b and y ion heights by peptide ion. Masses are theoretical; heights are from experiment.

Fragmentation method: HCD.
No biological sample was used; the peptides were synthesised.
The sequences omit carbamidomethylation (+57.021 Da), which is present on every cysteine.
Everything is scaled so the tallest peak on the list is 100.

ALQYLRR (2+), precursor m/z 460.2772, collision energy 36
	175.119,100 y1
	185.128,30 b2
	304.187,8 y4²⁺
	313.187,21 b3
	331.220,5 y2
	368.217,29 y5²⁺
	424.759,36 y6²⁺
	444.304,8 y3
	476.250,6 b4
	607.367,15 y4
	735.426,12 y5
	745.436,7 b6
	848.510,1 y6

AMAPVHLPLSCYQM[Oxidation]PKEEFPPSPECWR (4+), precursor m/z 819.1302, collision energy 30
	175.119,15 y1
	203.085,11 b2
	274.122,9 b3
	371.175,3 b4
	374.166,33 y5²⁺
	466.208,5 y7²⁺
	514.735,100 y8²⁺
	521.229,5 y3
	607.302,10 b6
	650.271,9 y4
	720.386,29 b7
	747.324,52 y5
	749.353,5 b19³⁺
	834.356,22 y6
	931.409,74 y7
	985.470,4 b17²⁺
	1028.462,20 y8
	1049.992,25 b18²⁺
	1123.526,32 b19²⁺

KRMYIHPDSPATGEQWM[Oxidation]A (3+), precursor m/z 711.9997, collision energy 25
	237.090,29 y2
	415.229,5 b6²⁺
	423.170,17 y3
	521.269,4 b8²⁺
	551.228,2 y4
	564.785,3 b9²⁺
	613.311,2 b10²⁺
	648.830,16 b11²⁺
	692.391,3 b5
	699.353,9 b12²⁺
	727.864,7 b13²⁺
	792.385,27 b14²⁺
	829.450,11 b6
	856.415,100 b15²⁺
	949.454,42 b16²⁺
	1041.530,2 b8
	1128.562,1 b9

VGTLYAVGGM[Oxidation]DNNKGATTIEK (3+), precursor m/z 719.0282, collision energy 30
	147.113,8 y1
	157.097,8 b2
	258.145,29 b3
	276.155,10 y2
	371.229,5 b4
	389.239,4 y3
	490.287,4 y4
	538.291,3 y10²⁺
	591.335,3 y5
	605.329,4 b6
	697.833,5 y13²⁺
	718.846,3 b14²⁺
	719.393,100 y7
	726.343,40 y14²⁺
	775.878,23 y15²⁺
	811.396,35 y16²⁺
	892.928,27 y17²⁺
	949.470,4 y18²⁺

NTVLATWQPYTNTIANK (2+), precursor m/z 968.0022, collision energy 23
	147.113,3 y1
	216.098,7 b2
	261.156,6 y2
	315.166,20 b3
	332.193,18 y3
	428.250,21 b4
	445.277,4 y4
	499.287,18 b5
	546.325,3 y5
	600.335,19 b6
	660.367,5 y6
	718.862,1 y12²⁺
	754.381,2 y13²⁺
	761.415,5 y7
	786.414,12 b7
	810.923,7 y14²⁺
	860.457,6 y15²⁺
	914.473,27 b8
	924.479,2 y8
	1021.531,100 y9
	1149.590,40 y10
	1174.589,1 b10
	1275.637,1 b11
	1335.669,25 y11
	1436.717,22 y12
	1490.727,2 b13
	1507.754,15 y13
	1603.812,3 b14
	1620.838,4 y14

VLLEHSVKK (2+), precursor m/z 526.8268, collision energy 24
	147.113,39 y1
	213.160,53 b2
	275.208,11 y2
	326.244,16 b3
	420.751,70 y7²⁺
	455.286,9 b4
	461.308,9 y4
	477.293,44 y8²⁺
	592.345,14 b5
	598.367,27 y5
	727.410,34 y6
	778.446,23 b7
	840.494,100 y7
	906.541,34 b8

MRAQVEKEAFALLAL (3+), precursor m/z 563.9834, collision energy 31
	132.102,54 y1
	203.139,58 y2
	288.149,5 b2
	316.223,3 y3
	359.186,2 b3
	422.229,1 b7²⁺
	486.750,5 b8²⁺
	487.245,12 b4
	500.344,1 y5
	522.269,11 b9²⁺
	586.313,20 b5
	595.803,11 b10²⁺
	631.322,53 b11²⁺
	687.864,100 b12²⁺
	715.356,25 b6
	744.406,19 b13²⁺
	779.924,4 b14²⁺
	843.451,8 b7
	972.493,9 b8
	1043.530,7 b9
	1190.599,2 b10
	1261.636,1 b11

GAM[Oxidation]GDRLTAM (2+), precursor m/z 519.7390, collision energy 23
	129.066,6 b2
	150.058,100 y1
	221.095,68 y2
	276.101,17 b3
	322.143,13 y3
	333.123,3 b4
	359.171,2 b7²⁺
	409.695,21 b8²⁺
	435.227,8 y4
	445.213,53 b9²⁺
	448.150,2 b5
	455.710,92 y8²⁺
	491.228,12 y9²⁺
	591.328,6 y5
	604.251,6 b6
	706.355,10 y6
	717.335,22 b7
	763.377,75 y7
	818.383,69 b8
	889.420,71 b9
	910.412,17 y8

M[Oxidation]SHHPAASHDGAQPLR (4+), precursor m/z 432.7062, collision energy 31
	175.119,24 y1
	193.132,11 y3²⁺
	363.151,7 b10³⁺
	372.134,15 b3
	382.158,13 b11³⁺
	385.256,100 y3
	407.211,28 y12³⁺
	447.233,10 y8²⁺
	498.583,16 y14³⁺
	509.193,17 b4
	513.314,17 y4
	526.268,19 y10²⁺
	527.594,10 y15³⁺
	561.786,21 y11²⁺
	572.733,10 b11²⁺
	610.313,29 y12²⁺
	641.373,25 y6
	756.400,18 y7

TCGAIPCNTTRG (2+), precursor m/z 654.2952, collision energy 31
	262.086,14 b2
	319.107,13 b3
	390.144,31 b4
	403.185,5 y7²⁺
	434.236,1 y4
	459.727,1 y8²⁺
	503.228,6 b5
	548.279,1 y5
	708.309,1 y6
	805.362,100 y7
	918.446,11 y8
	989.483,3 y9
	1046.505,23 y10

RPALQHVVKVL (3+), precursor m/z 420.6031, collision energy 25
	132.102,65 y1
	231.170,19 y2
	283.674,4 b5²⁺
	325.198,13 b3
	347.734,39 y6²⁺
	352.204,92 b6²⁺
	359.265,14 y3
	401.738,71 b7²⁺
	438.282,28 b4
	451.272,51 b8²⁺
	458.334,39 y4
	515.319,60 b9²⁺
	552.350,8 y10²⁺
	557.402,28 y5
	564.854,99 b10²⁺
	566.341,100 b5
	694.461,20 y6
	703.400,24 b6
	802.468,17 b7
	901.537,17 b8

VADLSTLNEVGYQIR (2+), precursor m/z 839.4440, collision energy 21
	171.113,4 b2
	175.119,19 y1
	286.140,33 b3
	288.203,17 y2
	399.224,24 b4
	416.262,31 y3
	486.256,16 b5
	579.325,23 y4
	587.304,13 b6
	596.820,1 y10²⁺
	636.346,100 y5
	640.336,3 y11²⁺
	696.878,9 y12²⁺
	700.388,23 b7
	735.415,46 y6
	754.391,11 y13²⁺
	789.910,3 y14²⁺
	814.430,8 b8
	864.457,27 y7
	943.473,22 b9
	978.500,80 y8
	1042.542,24 b10
	1091.584,29 y9
	1099.563,7 b11
	1192.632,34 y10
	1262.626,9 b12
	1279.664,42 y11
	1390.685,5 b13
	1392.748,3 y12
	1503.769,5 b14
	1507.775,3 y13

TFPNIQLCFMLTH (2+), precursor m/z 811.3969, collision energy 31
	156.077,100 y1
	249.123,19 b2
	257.124,48 y2
	370.208,13 y3
	501.249,24 y4
	648.317,21 y5
	687.339,41 y11²⁺
	808.348,36 y6
	921.432,38 y7
	1049.491,17 y8
	1162.575,29 y9
	1373.670,16 y11